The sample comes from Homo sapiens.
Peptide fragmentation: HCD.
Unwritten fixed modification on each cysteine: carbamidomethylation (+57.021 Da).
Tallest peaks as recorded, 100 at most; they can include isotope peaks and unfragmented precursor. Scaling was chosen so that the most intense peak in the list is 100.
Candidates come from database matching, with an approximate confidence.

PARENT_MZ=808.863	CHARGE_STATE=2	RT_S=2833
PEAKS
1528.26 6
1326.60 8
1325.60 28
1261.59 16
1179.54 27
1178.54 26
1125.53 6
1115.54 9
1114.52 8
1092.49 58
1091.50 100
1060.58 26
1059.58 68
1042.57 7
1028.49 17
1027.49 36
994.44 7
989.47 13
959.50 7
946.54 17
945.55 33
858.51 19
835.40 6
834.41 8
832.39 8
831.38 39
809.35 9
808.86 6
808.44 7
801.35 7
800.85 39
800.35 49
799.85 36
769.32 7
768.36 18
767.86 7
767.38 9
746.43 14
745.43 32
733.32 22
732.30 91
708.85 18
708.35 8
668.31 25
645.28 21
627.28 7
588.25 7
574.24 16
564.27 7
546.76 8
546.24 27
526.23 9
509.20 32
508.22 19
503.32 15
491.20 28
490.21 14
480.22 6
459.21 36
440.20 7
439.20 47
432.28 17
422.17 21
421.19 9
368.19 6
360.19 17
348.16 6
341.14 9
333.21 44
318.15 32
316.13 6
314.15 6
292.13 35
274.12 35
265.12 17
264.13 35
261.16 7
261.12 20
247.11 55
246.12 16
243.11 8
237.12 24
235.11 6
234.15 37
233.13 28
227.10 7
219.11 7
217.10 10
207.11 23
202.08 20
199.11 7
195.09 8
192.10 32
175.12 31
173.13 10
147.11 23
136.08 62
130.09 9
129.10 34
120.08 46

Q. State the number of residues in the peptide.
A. 13 residues in total.

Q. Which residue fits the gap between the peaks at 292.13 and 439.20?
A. Gap 147.07: phenylalanine (F), residue mass 147.07.

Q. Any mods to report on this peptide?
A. Yes, it carries oxidation on M11.

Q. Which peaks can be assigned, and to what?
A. 120.08 Imm-F, 136.08 Imm-Y, 175.12 y1+, 207.11 internal FS-CO, 217.10 internal FS-H2O, 233.13 internal PY-CO, 235.11 internal FS, 261.12 internal PY, 264.13 a2+, 274.12 b2-H2O+, 292.13 b2+, 348.16 internal SPY, 360.19 internal PYV, 421.19 b3-H2O+, 422.17 b3-NH3+, 439.20 b3+, 459.21 y3+, 508.22 b4-H2O+, 509.20 b4-NH3+, 526.23 b4+, 574.24 y4+, 645.28 y5+, 668.31 y6-CH4SO+, 732.30 y6+, 767.38 y7-CH4SO+, 769.32 b6-NH3+, 799.85 prec-H2O++, 800.35 prec-NH3++, 800.85 prec-NH3++ isotope, 801.35 prec-NH3++ 2nd isotope, 808.86 prec++, 831.38 y7+, 832.39 y7+ isotope, 994.44 y8+, 1027.49 y9-CH4SO+, 1028.49 y9-CH4SO+ isotope, 1091.50 y9+, 1092.49 y9+ isotope, 1178.54 y10+, 1179.54 y10+ isotope, 1261.59 y11-CH4SO+, 1325.60 y11+, 1326.60 y11+ isotope

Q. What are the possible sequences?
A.
1. QYFSPYVSADM(+15.99)HR [99%]

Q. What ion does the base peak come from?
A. The signal at m/z 1091.50 corresponds to y9+, namely the last 9 residues (PYVSADMHR), charge 1+.

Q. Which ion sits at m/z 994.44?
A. At m/z 994.44: y8+, corresponding to the last 8 residues (YVSADMHR), charge 1+.

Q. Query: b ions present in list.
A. b2, b3 and b4.